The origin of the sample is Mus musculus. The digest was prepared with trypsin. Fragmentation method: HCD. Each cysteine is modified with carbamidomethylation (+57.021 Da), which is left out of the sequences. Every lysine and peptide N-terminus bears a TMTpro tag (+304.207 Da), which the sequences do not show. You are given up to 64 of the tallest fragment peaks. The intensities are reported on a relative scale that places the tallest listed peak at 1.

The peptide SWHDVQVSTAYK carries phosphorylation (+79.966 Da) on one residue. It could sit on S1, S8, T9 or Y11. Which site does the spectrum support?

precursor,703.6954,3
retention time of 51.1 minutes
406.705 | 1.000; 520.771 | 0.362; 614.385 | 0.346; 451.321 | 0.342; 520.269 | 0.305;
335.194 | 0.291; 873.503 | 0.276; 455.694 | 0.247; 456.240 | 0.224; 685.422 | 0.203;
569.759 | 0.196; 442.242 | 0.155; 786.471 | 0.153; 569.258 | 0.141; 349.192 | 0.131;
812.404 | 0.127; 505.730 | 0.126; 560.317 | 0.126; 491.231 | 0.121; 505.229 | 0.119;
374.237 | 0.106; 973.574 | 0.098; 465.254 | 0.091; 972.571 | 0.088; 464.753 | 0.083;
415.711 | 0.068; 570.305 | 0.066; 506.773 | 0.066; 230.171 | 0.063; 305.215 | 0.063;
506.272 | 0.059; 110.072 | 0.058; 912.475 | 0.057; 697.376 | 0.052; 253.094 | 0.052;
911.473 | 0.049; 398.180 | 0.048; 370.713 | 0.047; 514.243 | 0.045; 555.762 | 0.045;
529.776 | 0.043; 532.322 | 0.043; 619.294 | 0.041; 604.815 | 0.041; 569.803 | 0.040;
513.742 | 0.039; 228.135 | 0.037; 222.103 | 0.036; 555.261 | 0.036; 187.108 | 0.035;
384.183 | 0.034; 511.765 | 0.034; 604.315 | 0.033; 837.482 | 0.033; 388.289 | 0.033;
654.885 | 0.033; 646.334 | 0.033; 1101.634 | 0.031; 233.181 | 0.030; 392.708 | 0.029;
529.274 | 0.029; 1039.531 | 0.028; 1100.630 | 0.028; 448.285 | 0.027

Compatible with b4^2 at 455.694, b6^2 at 569.258 and y5 at 873.503: S1. Not compatible: S8. Putting the modification on S1 matches b4^2 at 455.694, y4 at 786.471 and y5 at 873.503; putting it on T9 does not. Checked against b4^2 at 455.694, y2 at 614.385 and y5 at 873.503: S1 fits, no fit for Y11. Localized to S1: S(ph)WHDVQVSTAYK.

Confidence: 99%
Ion assignments:
406.705,b4-H3PO4^2
520.771,b6-H3PO4^2 13C
614.385,y2
451.321,y1
520.269,b6-H3PO4^2
873.503,y5
455.694,b4^2
456.240,b5-H3PO4^2
685.422,y3
569.759,b6^2 13C
786.471,y4
569.258,b6^2
349.192,b3-H3PO4^2
812.404,b4-H3PO4
505.730,b5^2 13C
560.317,b2-H3PO4
505.229,b5^2
973.574,y6 13C
972.571,y6
305.215,whole tag
110.072,H immonium
697.376,b3-H3PO4
253.094,int(HD)
911.473,b5-H3PO4
398.180,b3^2
569.803,b7-H3PO4^2
228.135,int(VQ)
187.108,int(VS)
1101.634,y7 13C
1039.531,b6-H3PO4
1100.630,y7